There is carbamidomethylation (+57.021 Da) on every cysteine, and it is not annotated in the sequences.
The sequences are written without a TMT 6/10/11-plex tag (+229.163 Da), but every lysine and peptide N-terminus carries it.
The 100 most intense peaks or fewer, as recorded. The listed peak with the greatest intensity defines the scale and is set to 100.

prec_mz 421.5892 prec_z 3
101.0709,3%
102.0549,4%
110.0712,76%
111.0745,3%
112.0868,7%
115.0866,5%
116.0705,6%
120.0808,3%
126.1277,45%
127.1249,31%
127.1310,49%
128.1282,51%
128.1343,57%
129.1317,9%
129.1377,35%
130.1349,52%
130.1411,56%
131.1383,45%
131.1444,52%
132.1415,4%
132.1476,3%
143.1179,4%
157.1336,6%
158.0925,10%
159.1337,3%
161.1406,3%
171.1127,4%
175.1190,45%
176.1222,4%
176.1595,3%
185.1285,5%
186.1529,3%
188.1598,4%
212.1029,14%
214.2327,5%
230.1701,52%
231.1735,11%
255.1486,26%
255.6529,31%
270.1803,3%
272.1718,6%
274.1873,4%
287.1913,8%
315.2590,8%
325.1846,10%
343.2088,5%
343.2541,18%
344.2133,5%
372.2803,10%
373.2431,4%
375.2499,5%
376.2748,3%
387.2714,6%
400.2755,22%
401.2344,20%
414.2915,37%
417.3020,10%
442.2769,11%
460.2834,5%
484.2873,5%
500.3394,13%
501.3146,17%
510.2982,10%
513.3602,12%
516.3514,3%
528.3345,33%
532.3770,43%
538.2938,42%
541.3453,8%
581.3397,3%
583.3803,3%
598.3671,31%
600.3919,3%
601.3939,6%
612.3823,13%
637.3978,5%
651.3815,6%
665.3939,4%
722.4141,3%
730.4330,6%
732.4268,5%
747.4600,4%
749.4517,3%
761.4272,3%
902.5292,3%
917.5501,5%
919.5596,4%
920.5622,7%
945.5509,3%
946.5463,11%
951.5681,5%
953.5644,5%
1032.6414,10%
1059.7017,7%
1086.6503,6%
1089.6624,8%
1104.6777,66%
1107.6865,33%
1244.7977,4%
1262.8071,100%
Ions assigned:
110.0712 → immonium H
111.0745 → immonium H isotope
112.0868 → immonium R-17
126.1277 → tag reporter
127.1249 → tag reporter
127.1310 → tag reporter
128.1282 → tag reporter
128.1343 → tag reporter
129.1317 → tag reporter
129.1377 → tag reporter
130.1349 → tag reporter
130.1411 → tag reporter
131.1383 → tag reporter
131.1444 → tag reporter
132.1415 → tag reporter isotope
132.1476 → tag reporter isotope
158.0925 → y1-17
175.1190 → y1
176.1222 → y1 isotope
230.1701 → tag ion
231.1735 → tag ion isotope
255.1486 → y2-17
270.1803 → AVV internal
272.1718 → y2
343.2088 → y3
344.2133 → b1
373.2431 → a2
401.2344 → b2
442.2769 → y4
510.2982 → a3
538.2938 → b3
541.3453 → y5
612.3823 → y6
651.3815 → b4
722.4141 → b5
Match: NGHLAVVAPR (firm, 99%)
Formula: C53[13C]4H96N17[15N]O14
Error: -0.0 ppm
Share of listed intensity explained: 54%
Backbone bonds with an ion: 9 of 9
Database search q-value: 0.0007
Protein match: Unconventional myosin-Ic (MYO1C, O00159)
Precursor neutral mass: 1261.746 Da
Residues whose order the peaks leave open: none

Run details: Biological source: Homo sapiens. Sample details: material: esophageal biopsy; multiplexed: Barrett's esophagus, paired adjacent normal and non-Barrett's control biopsies. Proteins were digested with trypsin. Instrument | Q Exactive HF-X. Note that fragments of known charge are reported as if singly charged.